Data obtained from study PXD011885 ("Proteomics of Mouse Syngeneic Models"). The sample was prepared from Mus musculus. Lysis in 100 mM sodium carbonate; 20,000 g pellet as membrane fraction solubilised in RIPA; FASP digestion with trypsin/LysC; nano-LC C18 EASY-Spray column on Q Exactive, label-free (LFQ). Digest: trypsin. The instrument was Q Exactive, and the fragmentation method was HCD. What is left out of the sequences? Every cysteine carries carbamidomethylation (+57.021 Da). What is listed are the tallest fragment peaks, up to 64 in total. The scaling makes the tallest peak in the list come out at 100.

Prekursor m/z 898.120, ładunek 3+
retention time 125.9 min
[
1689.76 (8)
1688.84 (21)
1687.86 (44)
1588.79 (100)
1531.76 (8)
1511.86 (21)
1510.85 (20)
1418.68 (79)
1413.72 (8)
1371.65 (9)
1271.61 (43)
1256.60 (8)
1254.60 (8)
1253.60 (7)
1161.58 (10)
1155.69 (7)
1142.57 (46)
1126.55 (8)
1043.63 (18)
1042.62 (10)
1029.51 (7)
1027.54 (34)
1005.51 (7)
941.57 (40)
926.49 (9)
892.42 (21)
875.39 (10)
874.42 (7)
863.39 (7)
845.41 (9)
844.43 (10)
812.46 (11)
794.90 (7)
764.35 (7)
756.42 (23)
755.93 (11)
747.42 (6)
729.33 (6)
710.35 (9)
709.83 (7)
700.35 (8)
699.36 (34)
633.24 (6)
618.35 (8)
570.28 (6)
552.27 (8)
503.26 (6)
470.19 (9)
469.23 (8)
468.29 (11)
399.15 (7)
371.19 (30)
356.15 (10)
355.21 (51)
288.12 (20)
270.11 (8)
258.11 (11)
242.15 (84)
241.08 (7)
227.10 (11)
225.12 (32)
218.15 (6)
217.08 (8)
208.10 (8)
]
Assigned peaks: 218.15 y2 | 355.21 y3 | 468.29 y4 | 699.36 y6 | 812.46 y7 | 926.49 y8 | 1027.54 y9 | 1142.57 y10 | 1271.61 y11 | 1418.68 y12 | 709.83 y12++ | 1531.76 y13 | 1588.79 y14 | 794.90 y14++ | 1687.86 y15 | 844.43 y15++ | 242.15 b2 | 371.19 b3 | 729.33 b7 | 892.42 b8 | 1161.58 b11 | 1253.60 y11-H2O | 1254.60 y11-NH3 | 225.12 b2-NH3 | 875.39 b8-NH3 | 217.08 internal-SE | 258.11 internal-QE | 270.11 internal-EAS-H2O | 288.12 internal-EAS
Peptide matches:
1. LQEASEAYLVGLFEDTNLCAIHAK, 99%
PTMs: only the fixed ones
Elemental formula: C119H186N30O39S
Theoretical neutral mass: 2691.3214 Da
Intensity explained: 67%
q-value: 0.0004
Neutral mass: 2691.338 Da
Cleavage: one end was not made by the enzyme
Order not shown by the fragments: L1-Q2, A4-A7, C19-A20, A23-K24